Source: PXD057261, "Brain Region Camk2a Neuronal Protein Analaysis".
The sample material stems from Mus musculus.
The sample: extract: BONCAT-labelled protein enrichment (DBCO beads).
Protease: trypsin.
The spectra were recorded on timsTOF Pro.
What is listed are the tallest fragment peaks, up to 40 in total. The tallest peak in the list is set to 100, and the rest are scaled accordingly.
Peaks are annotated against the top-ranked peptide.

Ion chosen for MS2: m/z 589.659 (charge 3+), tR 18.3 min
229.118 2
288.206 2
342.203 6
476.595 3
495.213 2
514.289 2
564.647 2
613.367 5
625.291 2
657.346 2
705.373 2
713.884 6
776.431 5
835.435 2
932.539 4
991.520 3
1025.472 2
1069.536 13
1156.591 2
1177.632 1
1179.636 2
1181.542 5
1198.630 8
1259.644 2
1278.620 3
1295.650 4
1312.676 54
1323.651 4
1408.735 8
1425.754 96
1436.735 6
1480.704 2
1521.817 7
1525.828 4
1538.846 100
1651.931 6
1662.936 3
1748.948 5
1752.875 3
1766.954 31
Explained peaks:
mz,ion
288.206,y2
613.367,y5
776.431,y6
932.539,y7
1198.630,y9
1312.676,y10
1425.754,y11
1538.846,y12
1651.931,y13
229.118,b2
342.203,b3
835.435,b7
991.520,b8
1295.650,y10-NH3
1408.735,y11-NH3
1521.817,y12-NH3
1766.954,precursor
ID: DLLINEHRYPVEIR
Estimated confidence: very strong
PTMs: none
Molecular formula: C79H127N23O23
Observed mass: 1765.955 Da